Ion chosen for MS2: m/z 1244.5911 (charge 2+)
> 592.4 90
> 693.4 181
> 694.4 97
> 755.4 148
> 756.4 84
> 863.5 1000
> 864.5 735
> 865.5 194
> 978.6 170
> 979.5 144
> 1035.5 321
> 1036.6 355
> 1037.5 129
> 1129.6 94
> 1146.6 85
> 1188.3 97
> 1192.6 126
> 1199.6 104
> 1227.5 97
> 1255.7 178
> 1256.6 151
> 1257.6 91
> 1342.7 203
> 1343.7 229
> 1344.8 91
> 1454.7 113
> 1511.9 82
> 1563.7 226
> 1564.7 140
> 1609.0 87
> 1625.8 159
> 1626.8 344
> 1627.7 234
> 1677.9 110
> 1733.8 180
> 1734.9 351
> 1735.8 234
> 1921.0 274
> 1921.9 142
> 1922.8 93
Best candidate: IPSASIWGNGYSGYGN(+0.98)GITNTTTR - 0.90
Modified residues: deamidation on N16
Formula: C108H162N30O38
Monoisotopic mass: 2487.1666 Da
Intensity explained: 41%
Bond coverage: 9 of 23
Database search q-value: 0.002
Organism: Saccharomyces cerevisiae
Observed mass: 2487.168 Da
What each peak is: 592.4 = y5, 693.4 = y6, 863.5 = y8, 978.6 = y9, 1035.5 = y10, 1255.7 = y12, 1342.7 = y13, 1733.8 = y17, 1188.3 = y23++, 755.4 = b7, 1146.6 = b11, 1625.8 = b16, 1129.6 = b11-NH3, 694.4 = y6 M+1, 756.4 = b7 M+1, 1256.6 = y12 M+1

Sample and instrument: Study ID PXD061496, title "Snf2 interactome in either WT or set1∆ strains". Material from Saccharomyces cerevisiae was analysed. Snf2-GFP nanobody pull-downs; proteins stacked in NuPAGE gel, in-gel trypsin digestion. Recorded for this sample: material: Snf2-GFP affinity purification; extract: GFP nanobody pull-down, in-gel trypsin digest. Digestion was done with trypsin. Measured on Orbitrap Fusion. Fragment tolerance: 0.5 m/z.